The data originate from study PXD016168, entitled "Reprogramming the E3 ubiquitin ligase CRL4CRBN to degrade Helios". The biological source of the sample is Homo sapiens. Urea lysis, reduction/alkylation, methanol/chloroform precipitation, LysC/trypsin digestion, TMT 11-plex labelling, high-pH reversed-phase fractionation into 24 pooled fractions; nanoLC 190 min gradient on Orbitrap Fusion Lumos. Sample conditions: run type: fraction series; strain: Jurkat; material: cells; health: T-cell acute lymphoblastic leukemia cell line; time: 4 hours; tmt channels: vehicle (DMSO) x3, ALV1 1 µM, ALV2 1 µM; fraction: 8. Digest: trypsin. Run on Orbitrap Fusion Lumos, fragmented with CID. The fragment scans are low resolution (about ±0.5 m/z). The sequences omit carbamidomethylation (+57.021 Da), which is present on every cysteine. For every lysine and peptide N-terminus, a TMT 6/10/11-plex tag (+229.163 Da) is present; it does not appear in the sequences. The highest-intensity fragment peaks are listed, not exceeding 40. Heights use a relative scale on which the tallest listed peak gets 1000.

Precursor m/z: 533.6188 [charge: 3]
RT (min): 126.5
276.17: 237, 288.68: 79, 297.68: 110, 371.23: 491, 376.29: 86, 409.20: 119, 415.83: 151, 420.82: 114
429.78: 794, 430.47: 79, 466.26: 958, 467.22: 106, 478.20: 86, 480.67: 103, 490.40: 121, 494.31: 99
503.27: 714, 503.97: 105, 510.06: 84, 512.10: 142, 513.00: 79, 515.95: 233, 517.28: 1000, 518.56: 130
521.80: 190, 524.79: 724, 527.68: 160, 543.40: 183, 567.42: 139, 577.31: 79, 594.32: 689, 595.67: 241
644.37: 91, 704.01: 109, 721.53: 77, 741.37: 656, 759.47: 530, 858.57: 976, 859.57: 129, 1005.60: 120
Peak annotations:
409.20  y3
466.26  y4
594.32  y5
297.68  y5(2+)
741.37  y6
371.23  y6(2+)
478.20  y8(2+)
543.40  b3
644.37  b4
759.47  b5
858.57  b6
429.78  b6(2+)
1005.60  b7
503.27  b7(2+)
567.42  b8(2+)
577.31  y5-NH3
288.68  y5-H2O(2+)
494.31  b7-H2O(2+)
704.01  b11-H2O(2+)
420.82  y7(2+) or b6-H2O(2+)
527.68  p-H2O(3+)
467.22  y4 M+1
859.57  b6 M+1
Sequence: TIVTDVFQGSM(+15.99)R (99%)
Modified residues: oxidation on M11 | Molecular formula: C66[13C]4H116N17[15N]O22S | Calculated monoisotopic mass: 1597.8337 Da | Error: +0.6 ppm | Matched intensity: 67% | Bonds covered: 7 of 11 | Protein match: Ubiquitin carboxyl-terminal hydrolase 39 (USP39, Q53GS9) | Position in protein: 343-354 | Organism: Homo sapiens | Neutral mass: 1597.835 Da